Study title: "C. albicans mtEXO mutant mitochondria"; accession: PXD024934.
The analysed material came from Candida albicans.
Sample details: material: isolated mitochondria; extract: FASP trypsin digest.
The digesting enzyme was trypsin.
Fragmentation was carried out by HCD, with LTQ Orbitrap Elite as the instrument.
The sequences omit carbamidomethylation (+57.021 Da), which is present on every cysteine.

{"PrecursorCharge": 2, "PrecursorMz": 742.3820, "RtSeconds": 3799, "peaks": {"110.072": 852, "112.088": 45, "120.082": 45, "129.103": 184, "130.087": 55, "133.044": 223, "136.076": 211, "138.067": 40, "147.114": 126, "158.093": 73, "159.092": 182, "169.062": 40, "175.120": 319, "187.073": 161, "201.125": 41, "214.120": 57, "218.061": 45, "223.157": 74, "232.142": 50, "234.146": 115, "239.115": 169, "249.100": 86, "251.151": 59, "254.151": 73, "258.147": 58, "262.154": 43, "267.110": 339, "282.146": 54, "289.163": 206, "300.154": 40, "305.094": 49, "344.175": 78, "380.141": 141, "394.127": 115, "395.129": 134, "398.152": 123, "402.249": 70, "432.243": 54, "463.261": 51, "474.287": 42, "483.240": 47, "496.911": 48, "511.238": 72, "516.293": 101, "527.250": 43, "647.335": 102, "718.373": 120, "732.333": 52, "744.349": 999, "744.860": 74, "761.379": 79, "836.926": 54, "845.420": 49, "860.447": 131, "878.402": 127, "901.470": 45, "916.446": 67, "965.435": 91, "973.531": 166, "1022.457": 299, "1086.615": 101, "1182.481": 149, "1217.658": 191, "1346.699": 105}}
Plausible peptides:
- HEMILVCNAIQR: 0.99
Mods: only the fixed ones | Calculated mass: 1482.7435 Da | Cleavages seen: 7 of 11 | Source protein: Coatomer subunit beta (SEC26, Q5A6M6) | Protein positions: 93-104 | Protein's organism: Candida albicans | Precursor neutral mass: 1482.749 Da | Residues the ladder does not order: C7-Q11
Assigned peaks:
110.072	H immonium
112.088	R-NH3 immonium
133.044	C(cam) immonium
158.093	y(1)-NH3+
175.120	y(1)+
239.115	a(2)+
249.100	b(2)-H2O+
267.110	b(2)+
380.141	b(3)-H2O+
398.152	b(3)+
483.240	a(4)+
511.238	b(4)+
744.349	y(6)-NH3+
761.379	y(6)+
860.447	y(7)+
973.531	y(8)+
1086.615	y(9)+
1217.658	y(10)+
1346.699	y(11)+